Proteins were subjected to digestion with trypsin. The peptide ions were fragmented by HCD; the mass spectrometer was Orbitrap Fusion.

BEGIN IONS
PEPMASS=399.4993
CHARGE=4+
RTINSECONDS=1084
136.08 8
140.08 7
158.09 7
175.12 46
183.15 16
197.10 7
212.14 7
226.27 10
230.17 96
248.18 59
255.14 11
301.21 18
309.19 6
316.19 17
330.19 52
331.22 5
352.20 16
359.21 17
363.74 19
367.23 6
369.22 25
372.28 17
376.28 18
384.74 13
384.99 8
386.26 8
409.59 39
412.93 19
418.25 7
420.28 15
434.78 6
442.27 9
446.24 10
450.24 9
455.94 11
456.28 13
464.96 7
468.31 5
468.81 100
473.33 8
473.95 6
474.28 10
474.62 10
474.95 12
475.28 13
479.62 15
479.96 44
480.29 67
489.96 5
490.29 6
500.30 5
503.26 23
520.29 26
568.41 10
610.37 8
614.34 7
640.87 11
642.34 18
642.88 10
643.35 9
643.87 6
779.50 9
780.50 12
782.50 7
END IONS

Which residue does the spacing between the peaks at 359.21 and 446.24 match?
The spacing comes out at 87.03. That corresponds to serine (S), residue mass 87.03.

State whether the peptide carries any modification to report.
Yes. What should be reported: a TMT 6/10/11-plex tag on the N-terminus and a TMT 6/10/11-plex tag on K7.

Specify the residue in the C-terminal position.
R, arginine.

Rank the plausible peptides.
[TMT6plex]-ESGRPIK[TMT6plex]PPR (99%)

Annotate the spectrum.
175.12 y1; 369.22 y3; 363.74 y4(2+); 420.28 y5(2+); 468.81 y6(2+); 412.93 y9(3+); 359.21 b1; 446.24 b2; 503.26 b3; 330.19 b4(2+); 409.59 b7(3+); 158.09 y1-NH3; 255.14 y2-NH3; 352.20 y3-NH3; 610.37 y9-NH3(2+); 642.34 b4-NH3; 331.22 a1; 418.25 a2; 230.17 intact tag

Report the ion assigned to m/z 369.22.
For m/z 369.22, the assignment is y3: the last 3 residues (PPR), charge 1+.